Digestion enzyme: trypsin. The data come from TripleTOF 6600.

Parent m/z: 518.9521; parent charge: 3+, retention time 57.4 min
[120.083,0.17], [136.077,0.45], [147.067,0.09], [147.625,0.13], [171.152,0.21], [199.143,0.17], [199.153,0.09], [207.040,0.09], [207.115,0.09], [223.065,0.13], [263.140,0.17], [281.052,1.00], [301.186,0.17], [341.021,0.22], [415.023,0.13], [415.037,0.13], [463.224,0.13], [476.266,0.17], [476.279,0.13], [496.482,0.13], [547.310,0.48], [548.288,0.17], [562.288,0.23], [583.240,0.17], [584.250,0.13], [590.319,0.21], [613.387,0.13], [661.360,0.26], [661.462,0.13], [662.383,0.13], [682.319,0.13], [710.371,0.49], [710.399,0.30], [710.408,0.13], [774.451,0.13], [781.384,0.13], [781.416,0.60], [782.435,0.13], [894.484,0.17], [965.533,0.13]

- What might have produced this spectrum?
  VVVYEAIAYAESLK (prob. 99%)

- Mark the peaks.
  781.416 = y7, 710.371 = y6, 547.310 = y5, 136.077 = immonium Y, 661.360 = b6, 171.152 = a2, 590.319 = b5, 199.143 = b2, 263.140 = int. VY, 476.266 = y4, 894.484 = y8, 463.224 = int. VYEA, 774.451 = b7, 965.533 = y9

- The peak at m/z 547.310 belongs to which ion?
  What appears at m/z 547.310 is y5, namely the last 5 residues (AESLK), charge 1+.

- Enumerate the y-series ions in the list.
  y4, y5, y6, y7, y8 and y9.

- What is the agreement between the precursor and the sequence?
  With a calculated m/z of 518.9520, the error comes to +0.2 ppm.

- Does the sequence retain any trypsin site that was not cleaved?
  It has none.